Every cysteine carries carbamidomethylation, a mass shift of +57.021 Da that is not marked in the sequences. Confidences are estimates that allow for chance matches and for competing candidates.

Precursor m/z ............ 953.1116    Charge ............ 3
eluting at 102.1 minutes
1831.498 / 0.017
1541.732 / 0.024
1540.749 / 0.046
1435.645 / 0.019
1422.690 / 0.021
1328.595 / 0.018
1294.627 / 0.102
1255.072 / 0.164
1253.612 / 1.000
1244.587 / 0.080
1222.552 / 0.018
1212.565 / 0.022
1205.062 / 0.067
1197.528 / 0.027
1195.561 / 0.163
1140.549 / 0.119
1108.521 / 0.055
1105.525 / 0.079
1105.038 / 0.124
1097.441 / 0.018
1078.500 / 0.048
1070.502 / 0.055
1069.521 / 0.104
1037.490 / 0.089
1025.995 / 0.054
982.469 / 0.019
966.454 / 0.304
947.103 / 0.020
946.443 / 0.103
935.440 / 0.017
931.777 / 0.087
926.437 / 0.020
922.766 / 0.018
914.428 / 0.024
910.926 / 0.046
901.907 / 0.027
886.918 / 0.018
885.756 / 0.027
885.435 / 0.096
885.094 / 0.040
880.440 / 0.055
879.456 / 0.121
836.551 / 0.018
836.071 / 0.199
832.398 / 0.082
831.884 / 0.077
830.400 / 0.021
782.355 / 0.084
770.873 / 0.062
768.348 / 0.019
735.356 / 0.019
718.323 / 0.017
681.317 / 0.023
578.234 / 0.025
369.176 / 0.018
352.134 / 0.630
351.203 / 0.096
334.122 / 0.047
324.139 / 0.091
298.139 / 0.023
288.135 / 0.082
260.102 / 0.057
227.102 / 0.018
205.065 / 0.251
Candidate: M[Oxidation]GFPEAASSFRTHQVSAAPTSSAGDGFK
Chance of being right: 99%
Calculated monoisotopic mass: 2856.3137 Da; Mass error: -0.3 ppm; Matched intensity: 81%; Bonds covered: 17 of 27; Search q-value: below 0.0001; Measured neutral mass: 2856.313 Da; Residues the ladder does not order: M1-G2, S9-R11, T12-H13, P19-T20, S22-D25, G26-K28
Fragment annotation:
  205.065 b2
  227.102 int(PE)
  288.135 b3-CH4SO
  298.139 int(PEA)
  324.139 a3
  334.122 b3-H2O
  351.203 y3
  352.134 b3
  369.176 int(PEAA)
  578.234 b5
  681.317 y7
  718.323 b13^2+
  768.348 y8
  782.355 b14^2+
  831.884 b15^2+
  836.071 y25^3+
  885.094 y26^3+
  885.435 y26^3+ isotope
  901.907 b17-H2O^2+
  910.926 b17^2+
  931.777 prec-CH4SO^3+
  946.443 b18^2+
  947.103 prec-H2O^3+
  966.454 y10
  1025.995 y20^2+
  1037.490 y11
  1069.521 y21^2+
  1105.038 y22^2+
  1108.521 y12
  1140.549 y23^2+
  1195.561 y13
  1197.528 b11
  1205.062 y24^2+
  1244.587 y25-H2O^2+
  1253.612 y25^2+
  1294.627 y14
  1422.690 y15
  1435.645 b13
  1541.732 y16-H2O

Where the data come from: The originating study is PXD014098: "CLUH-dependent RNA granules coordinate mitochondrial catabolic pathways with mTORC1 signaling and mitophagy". The sample originates from Mus musculus. Sample details: material: primary hepatocytes; genotype: liver-specific Cluh knockout. The sample was digested using trypsin. Instrument = Q Exactive; fragmentation = HCD.